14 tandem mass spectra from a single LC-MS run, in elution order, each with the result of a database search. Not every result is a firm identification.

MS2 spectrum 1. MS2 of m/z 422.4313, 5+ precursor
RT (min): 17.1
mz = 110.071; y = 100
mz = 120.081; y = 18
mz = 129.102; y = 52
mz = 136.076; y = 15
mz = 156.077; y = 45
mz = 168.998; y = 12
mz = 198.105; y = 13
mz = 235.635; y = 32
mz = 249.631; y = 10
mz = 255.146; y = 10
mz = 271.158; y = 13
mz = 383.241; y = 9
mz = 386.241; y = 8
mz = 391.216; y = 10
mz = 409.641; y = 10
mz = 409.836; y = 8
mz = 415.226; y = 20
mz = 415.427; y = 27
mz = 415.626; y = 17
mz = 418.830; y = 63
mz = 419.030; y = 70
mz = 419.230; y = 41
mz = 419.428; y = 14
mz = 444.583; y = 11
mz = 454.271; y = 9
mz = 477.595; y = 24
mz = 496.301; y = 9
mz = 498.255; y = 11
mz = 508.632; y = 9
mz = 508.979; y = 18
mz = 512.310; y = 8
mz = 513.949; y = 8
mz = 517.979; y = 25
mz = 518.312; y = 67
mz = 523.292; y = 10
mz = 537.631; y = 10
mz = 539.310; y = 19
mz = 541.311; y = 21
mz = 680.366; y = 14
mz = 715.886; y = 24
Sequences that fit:
- FRGHSKTREFLAHSAKVH (90%)
Interpreted peaks:
- imm H, 110.071
- imm F, 120.081
- y1, 156.077
- b4 2+, 249.631
- y2, 255.146
- y5 2+, 271.158
- y3, 383.241
- int(SAKV), 386.241
- precursor-H2O 5+, 418.830
- precursor-NH3 5+, 419.030
- precursor-NH3 5+ 13C, 419.230
- precursor-NH3 5+ 13C2, 419.428
- y4, 454.271
- b12 3+, 477.595
- b4, 498.255
- y5-H2O, 523.292
- y14 3+, 537.631
- y5, 541.311
- b11 2+, 680.366
- b12 2+, 715.886

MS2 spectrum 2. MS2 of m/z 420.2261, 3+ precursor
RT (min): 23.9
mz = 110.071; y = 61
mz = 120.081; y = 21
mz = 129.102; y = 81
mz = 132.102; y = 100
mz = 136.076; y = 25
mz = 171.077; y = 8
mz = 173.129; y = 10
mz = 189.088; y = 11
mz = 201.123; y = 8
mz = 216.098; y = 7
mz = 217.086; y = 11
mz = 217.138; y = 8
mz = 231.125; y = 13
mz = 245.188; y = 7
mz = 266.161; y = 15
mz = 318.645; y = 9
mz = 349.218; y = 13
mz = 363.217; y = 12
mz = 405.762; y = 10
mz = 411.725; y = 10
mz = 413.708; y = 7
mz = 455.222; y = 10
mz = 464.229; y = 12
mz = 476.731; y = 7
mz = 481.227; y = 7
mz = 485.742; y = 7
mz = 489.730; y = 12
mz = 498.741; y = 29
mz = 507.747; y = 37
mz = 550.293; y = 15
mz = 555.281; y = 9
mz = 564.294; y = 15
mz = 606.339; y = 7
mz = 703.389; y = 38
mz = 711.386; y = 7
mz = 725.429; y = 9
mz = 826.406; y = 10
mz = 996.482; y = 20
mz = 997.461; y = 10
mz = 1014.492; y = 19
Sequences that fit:
- KHKSETDTSLI (99%)
Interpreted peaks:
- imm H, 110.071
- y1, 132.102
- int(TS-H2O), 171.077
- int(SL-CO), 173.129
- int(TS), 189.088
- int(SL), 201.123
- y2, 245.188
- b2, 266.161
- b7 2+, 413.708
- b8-H2O 2+, 455.222
- b8 2+, 464.229
- b9-H2O 2+, 498.741
- b9 2+, 507.747
- b10-H2O 2+, 555.281
- b10 2+, 564.294
- b6, 711.386
- b7, 826.406
- b9-H2O, 996.482
- b9-NH3, 997.461
- b9, 1014.492

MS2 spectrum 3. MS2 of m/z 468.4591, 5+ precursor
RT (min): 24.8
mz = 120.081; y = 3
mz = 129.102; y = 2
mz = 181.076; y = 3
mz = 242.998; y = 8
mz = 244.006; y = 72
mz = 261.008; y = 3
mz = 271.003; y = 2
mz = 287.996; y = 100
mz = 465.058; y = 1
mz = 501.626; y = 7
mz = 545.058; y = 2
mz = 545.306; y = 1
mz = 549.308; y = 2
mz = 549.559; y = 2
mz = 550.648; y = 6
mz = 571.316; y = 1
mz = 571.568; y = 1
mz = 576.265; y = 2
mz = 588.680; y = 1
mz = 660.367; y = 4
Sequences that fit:
- GSSKTDLFYERKKYGFKKR (60%)
Interpreted peaks:
- imm F, 120.081
- precursor-NH3 5+, 465.058
- y11 3+, 501.626
- y12 3+, 550.648
- b6, 576.265
- y15 3+, 660.367

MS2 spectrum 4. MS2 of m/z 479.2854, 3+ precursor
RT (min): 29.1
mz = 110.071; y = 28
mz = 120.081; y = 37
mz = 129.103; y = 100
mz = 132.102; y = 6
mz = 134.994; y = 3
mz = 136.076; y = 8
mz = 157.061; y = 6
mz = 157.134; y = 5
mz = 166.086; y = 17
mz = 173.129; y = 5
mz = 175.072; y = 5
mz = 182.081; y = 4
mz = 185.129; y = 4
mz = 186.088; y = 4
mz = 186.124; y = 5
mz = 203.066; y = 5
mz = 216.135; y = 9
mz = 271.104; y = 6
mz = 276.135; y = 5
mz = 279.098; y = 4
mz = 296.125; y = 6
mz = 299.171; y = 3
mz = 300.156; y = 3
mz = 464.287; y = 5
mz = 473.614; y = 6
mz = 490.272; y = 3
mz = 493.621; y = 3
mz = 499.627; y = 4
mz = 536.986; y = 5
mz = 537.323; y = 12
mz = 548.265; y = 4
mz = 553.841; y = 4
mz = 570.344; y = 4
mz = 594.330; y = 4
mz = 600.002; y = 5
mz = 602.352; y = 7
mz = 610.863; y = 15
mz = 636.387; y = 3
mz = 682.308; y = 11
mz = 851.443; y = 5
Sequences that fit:
- SKKLKGPQKFQF (90%)
Interpreted peaks:
- imm F, 120.081
- y1, 166.086
- b2, 216.135
- y2-H2O, 276.135
- precursor-NH3 3+, 473.614
- y8 2+, 490.272
- y10-NH3 2+, 602.352
- y10 2+, 610.863
- y7, 851.443

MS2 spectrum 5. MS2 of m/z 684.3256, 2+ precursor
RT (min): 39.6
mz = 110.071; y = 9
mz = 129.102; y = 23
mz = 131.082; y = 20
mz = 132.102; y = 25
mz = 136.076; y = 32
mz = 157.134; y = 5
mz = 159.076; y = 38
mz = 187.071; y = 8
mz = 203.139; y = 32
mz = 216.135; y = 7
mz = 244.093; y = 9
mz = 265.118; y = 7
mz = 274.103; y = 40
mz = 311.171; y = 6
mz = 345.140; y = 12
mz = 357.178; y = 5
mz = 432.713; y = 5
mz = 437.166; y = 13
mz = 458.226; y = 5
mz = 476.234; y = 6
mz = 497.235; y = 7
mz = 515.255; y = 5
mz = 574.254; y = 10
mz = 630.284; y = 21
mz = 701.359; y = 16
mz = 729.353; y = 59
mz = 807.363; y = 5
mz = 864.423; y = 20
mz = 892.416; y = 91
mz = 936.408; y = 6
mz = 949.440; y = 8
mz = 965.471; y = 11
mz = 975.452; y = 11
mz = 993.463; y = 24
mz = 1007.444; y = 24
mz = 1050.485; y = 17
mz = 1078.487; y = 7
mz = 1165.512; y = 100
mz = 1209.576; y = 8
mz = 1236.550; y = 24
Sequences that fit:
- SAAERDVYTGDAL (99%)
Interpreted peaks:
- a2, 131.082
- y1, 132.102
- imm Y, 136.076
- b2, 159.076
- int(DA), 187.071
- y2, 203.139
- int(GDA), 244.093
- int(YT), 265.118
- int(TGD), 274.103
- int(TGDA), 345.140
- y4-H2O, 357.178
- int(YTGD), 437.166
- y5-H2O, 458.226
- y5, 476.234
- b9 2+, 497.235
- b5, 515.255
- b11-H2O 2+, 574.254
- b6, 630.284
- a7, 701.359
- b7, 729.353
- a8, 864.423
- b8, 892.416
- a9, 965.471
- b9-H2O, 975.452
- b9, 993.463
- b10, 1050.485
- b11, 1165.512
- y11, 1209.576
- b12, 1236.550

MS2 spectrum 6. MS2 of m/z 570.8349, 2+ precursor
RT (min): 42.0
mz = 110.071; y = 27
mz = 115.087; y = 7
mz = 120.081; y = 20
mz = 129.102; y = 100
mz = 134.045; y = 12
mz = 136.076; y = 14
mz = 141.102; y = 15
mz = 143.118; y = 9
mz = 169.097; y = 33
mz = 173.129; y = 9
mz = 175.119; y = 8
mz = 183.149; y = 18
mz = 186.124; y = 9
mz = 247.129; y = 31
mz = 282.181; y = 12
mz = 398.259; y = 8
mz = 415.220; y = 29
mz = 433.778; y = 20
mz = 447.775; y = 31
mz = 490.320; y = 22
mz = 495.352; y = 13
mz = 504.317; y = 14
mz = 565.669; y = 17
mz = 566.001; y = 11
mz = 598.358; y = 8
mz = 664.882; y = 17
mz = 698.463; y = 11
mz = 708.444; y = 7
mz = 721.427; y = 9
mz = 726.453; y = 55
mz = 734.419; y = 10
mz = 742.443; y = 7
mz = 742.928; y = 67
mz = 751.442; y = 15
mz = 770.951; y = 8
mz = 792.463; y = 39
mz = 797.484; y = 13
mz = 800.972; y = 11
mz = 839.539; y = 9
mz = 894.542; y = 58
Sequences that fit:
- KGLKEGIPALD (90%)
Interpreted peaks:
- y1, 134.045
- b2-NH3, 169.097
- b2, 186.124
- y2, 247.129
- b3-NH3, 282.181
- y4, 415.220
- b9 2+, 447.775
- b10 2+, 504.317
- b7-H2O, 708.444
- b7, 726.453
- b9, 894.542

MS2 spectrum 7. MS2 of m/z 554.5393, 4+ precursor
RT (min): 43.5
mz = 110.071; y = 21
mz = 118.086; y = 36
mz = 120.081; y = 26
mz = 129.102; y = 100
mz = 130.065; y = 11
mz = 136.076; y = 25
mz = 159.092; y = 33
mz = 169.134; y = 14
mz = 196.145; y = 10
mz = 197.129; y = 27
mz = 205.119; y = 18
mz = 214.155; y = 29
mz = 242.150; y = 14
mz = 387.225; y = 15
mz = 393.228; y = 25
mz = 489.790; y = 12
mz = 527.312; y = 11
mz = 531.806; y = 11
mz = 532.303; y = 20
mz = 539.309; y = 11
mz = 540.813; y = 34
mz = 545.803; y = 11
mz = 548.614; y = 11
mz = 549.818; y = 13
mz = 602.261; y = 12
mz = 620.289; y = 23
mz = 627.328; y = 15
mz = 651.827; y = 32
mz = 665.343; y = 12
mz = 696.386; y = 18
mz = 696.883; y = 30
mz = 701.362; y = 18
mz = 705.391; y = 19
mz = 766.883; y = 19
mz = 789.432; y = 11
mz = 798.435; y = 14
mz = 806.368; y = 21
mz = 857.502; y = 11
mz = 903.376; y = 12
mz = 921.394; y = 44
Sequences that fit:
- QLTAEKRVATPVDWKDGDSV (90%)
Interpreted peaks:
- y1, 118.086
- imm W, 159.092
- int(PV-CO), 169.134
- int(PV), 197.129
- y2, 205.119
- a2, 214.155
- b2, 242.150
- b10-H2O 2+, 540.813
- b10 2+, 549.818
- y6, 620.289
- b13-H2O 2+, 696.386
- b13-NH3 2+, 696.883
- b13 2+, 705.391
- b14-H2O 2+, 789.432
- b14 2+, 798.435
- y7, 806.368
- y8, 921.394

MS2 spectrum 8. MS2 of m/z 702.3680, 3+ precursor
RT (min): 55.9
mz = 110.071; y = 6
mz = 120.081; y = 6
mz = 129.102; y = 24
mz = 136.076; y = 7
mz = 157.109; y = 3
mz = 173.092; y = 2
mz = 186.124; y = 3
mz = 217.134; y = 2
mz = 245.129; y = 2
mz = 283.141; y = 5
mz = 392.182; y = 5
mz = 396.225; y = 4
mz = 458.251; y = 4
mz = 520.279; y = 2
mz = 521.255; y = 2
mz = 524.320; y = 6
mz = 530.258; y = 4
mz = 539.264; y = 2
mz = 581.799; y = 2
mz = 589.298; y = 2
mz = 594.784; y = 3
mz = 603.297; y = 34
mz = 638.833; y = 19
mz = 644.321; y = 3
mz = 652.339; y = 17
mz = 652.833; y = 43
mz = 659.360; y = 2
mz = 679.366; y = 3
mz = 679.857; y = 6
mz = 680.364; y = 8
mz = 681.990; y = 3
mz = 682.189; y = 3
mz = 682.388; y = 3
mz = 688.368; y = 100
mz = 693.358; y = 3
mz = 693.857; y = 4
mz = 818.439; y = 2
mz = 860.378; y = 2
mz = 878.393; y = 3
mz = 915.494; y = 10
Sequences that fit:
- EAGKDDYVKALPGQLKPFE (90%)
Interpreted peaks:
- imm F, 120.081
- imm Y, 136.076
- a2, 173.092
- y3, 392.182
- y8 2+, 458.251
- y4, 520.279
- b10-H2O 2+, 530.258
- b10 2+, 539.264
- y7, 818.439
- b8-H2O, 860.378
- b8, 878.393
- y8, 915.494

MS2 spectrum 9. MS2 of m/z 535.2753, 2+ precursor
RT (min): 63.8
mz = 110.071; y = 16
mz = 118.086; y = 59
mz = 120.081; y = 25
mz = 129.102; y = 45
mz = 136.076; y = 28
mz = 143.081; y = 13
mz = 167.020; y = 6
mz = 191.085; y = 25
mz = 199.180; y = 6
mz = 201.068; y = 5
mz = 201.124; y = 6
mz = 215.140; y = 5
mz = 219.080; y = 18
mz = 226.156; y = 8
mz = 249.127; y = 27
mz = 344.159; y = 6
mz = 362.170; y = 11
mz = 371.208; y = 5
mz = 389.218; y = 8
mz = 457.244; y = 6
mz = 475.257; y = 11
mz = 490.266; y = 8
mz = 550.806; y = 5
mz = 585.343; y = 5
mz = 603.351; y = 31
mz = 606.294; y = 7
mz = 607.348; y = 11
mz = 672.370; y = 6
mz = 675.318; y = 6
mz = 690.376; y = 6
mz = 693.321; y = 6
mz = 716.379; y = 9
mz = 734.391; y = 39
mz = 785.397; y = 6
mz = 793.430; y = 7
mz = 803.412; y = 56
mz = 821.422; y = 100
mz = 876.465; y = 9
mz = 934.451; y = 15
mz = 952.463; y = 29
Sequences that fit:
- KPYTLMSMV (99%)
Interpreted peaks:
- y1, 118.086
- imm Y, 136.076
- int(MS-CO), 191.085
- int(MS-H2O), 201.068
- int(TL), 215.140
- int(MS), 219.080
- b2, 226.156
- y2, 249.127
- int(PYT-H2O), 344.159
- int(PYT), 362.170
- b3-H2O, 371.208
- b3, 389.218
- int(PYTL), 475.257
- b4, 490.266
- b5-H2O, 585.343
- b5, 603.351
- int(PYTLM), 606.294
- b6-H2O, 716.379
- b6, 734.391
- a7, 793.430
- b7-H2O, 803.412
- b7, 821.422
- b8-H2O, 934.451
- b8, 952.463

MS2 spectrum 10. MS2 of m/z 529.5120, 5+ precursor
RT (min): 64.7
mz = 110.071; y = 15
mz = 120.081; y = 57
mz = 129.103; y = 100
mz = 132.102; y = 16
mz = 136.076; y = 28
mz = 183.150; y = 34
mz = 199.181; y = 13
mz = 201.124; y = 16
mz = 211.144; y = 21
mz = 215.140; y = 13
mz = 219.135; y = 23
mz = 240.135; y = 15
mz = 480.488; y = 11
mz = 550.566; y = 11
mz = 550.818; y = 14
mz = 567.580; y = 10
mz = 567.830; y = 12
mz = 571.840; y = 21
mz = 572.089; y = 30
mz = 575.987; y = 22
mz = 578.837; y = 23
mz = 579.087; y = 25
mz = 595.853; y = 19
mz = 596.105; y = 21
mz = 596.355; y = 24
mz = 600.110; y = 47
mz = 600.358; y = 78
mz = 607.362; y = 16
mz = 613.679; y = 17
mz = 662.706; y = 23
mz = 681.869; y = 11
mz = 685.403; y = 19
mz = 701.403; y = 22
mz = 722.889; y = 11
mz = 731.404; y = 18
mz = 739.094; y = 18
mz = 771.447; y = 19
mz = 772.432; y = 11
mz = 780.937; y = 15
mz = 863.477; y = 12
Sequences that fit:
- KEKTVENLEKYVVKDGKLPLLLS (90%)
Interpreted peaks:
- imm Y, 136.076
- y2-H2O, 201.124
- y2, 219.135
- b2-H2O, 240.135
- b11 2+, 681.869
- b18 3+, 701.403
- b12-NH3 2+, 722.889
- b12 2+, 731.404
- b20 3+, 771.447
- b13 2+, 780.937

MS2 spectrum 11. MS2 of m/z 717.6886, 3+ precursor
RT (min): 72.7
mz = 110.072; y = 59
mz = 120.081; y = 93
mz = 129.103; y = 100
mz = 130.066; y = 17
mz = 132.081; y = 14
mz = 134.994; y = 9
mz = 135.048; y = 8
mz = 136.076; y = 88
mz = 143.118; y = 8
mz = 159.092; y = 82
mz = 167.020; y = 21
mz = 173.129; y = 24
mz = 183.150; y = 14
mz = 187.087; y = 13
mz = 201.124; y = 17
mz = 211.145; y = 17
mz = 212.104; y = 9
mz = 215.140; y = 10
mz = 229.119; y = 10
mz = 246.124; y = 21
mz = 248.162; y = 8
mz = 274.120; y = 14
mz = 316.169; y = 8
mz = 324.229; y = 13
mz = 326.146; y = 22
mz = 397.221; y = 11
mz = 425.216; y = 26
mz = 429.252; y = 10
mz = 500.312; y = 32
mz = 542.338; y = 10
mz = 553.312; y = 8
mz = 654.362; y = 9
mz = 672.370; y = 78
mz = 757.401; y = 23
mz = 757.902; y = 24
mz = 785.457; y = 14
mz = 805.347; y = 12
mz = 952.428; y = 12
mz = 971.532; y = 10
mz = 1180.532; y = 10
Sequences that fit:
- [Gln->pyro-Glu]-QNKNSSYFVEWIPNNVKT (90%)
Interpreted peaks:
- imm F, 120.081
- imm Y, 136.076
- imm W, 159.092
- int(IP-CO), 183.150
- int(VE-CO), 201.124
- int(IP), 211.145
- int(PN), 212.104
- int(VE), 229.119
- y2, 248.162
- int(PNN), 326.146
- int(PNNV), 425.216
- int(PNNVK), 553.312
- y6-H2O, 654.362
- y6, 672.370
- y7, 785.457
- b7, 805.347
- b8, 952.428
- y8, 971.532
- b10, 1180.532

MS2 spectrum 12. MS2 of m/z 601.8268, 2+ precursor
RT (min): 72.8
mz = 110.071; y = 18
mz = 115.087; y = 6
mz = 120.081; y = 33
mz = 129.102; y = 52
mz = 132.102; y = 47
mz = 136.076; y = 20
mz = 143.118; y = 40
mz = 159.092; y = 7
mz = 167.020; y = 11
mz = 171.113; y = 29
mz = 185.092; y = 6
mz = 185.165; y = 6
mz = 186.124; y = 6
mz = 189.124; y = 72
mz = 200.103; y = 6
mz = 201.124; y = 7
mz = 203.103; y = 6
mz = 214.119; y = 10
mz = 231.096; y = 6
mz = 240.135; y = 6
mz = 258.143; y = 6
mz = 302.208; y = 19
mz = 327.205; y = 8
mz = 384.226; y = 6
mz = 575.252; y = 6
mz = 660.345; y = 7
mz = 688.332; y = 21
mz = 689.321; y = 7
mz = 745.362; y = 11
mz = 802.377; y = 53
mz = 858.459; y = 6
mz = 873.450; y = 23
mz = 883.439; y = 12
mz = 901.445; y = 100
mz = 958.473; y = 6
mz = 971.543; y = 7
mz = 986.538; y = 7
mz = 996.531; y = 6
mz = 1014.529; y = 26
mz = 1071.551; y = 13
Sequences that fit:
- KEEMGIGGVLGL (99%)
Interpreted peaks:
- y1, 132.102
- y2-H2O, 171.113
- y2, 189.124
- int(GGV), 214.119
- b2-H2O, 240.135
- b2, 258.143
- y3, 302.208
- int(IGGV), 327.205
- b5, 575.252
- b6, 688.332
- b7, 745.362
- b8, 802.377
- a9, 873.450
- b9-H2O, 883.439
- b9, 901.445
- a10, 986.538
- b10, 1014.529
- b11, 1071.551

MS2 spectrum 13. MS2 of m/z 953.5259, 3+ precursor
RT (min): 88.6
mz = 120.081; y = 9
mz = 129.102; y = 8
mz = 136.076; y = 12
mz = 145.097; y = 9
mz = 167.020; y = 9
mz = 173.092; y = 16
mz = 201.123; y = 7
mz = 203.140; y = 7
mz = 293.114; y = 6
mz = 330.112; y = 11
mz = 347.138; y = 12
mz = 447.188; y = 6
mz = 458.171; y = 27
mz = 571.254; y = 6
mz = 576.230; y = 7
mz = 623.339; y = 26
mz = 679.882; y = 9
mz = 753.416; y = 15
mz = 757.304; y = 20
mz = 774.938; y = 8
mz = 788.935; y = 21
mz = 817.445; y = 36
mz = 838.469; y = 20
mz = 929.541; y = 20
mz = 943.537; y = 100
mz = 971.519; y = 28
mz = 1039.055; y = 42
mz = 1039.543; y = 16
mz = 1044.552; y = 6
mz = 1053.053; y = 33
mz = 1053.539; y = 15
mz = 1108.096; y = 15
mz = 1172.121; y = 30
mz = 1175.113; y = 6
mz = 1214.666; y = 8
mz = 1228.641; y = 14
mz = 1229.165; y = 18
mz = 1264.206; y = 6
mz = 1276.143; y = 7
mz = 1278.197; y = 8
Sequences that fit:
- RLIAQRYLLQYQEPIPCEQLVTAL (90%)
Interpreted peaks:
- imm Y, 136.076
- y2, 203.140
- int(PCE), 330.112
- int(PCEQ), 458.171
- int(PCEQL), 571.254
- b13 2+, 838.469
- b15 2+, 943.537
- b18 2+, 1108.096
- b19 2+, 1172.121
- b21 2+, 1278.197

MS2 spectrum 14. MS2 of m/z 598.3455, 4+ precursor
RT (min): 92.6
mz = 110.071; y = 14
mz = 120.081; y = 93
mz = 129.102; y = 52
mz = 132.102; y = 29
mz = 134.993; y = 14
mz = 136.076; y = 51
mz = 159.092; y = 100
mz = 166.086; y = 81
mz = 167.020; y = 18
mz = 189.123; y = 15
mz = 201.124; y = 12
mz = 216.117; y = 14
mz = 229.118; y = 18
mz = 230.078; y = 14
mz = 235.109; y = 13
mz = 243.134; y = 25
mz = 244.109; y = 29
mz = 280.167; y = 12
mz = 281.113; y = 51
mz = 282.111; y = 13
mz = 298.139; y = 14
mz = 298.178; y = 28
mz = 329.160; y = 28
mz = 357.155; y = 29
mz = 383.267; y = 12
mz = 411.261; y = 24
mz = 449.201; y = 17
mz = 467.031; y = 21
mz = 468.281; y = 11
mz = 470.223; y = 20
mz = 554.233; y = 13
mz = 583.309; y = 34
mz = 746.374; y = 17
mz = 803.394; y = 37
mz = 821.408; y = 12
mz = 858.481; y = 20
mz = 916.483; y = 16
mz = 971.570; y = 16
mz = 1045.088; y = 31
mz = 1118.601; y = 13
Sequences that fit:
- FLDVRNIILGKSHYVLYGLVA (60%)
Interpreted peaks:
- imm H, 110.071
- imm F, 120.081
- imm Y, 136.076
- y2, 189.123
- b7, 858.481
- b8, 971.570
- b18 2+, 1045.088

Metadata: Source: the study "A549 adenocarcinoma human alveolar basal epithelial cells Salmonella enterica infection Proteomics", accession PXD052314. Organisms in this study: Escherichia coli and Homo sapiens. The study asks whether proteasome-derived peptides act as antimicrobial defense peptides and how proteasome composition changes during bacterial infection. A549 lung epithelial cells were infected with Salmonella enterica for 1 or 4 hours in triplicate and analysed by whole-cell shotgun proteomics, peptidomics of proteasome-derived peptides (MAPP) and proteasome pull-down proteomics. The sample: strain: A549; material: cells. Peptides analyzed as is, no protease digest. Instrument and fragmentation method: Orbitrap Exploris 480, HCD.